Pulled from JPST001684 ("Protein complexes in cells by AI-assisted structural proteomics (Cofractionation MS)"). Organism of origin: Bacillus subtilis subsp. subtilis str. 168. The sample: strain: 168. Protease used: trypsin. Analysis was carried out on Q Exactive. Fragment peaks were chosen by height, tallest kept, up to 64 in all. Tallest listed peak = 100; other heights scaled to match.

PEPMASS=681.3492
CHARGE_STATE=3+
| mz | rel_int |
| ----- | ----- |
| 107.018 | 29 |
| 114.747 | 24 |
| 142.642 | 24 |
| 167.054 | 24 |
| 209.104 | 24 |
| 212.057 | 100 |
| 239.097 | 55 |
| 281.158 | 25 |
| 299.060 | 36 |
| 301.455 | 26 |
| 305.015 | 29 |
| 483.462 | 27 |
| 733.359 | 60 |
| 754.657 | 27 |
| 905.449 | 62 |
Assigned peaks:
* 733.359 = y6
* 905.449 = y8
* 209.104 = b2
Suggested sequence: AHSLQGDTLTITAPNEFAR (0.60)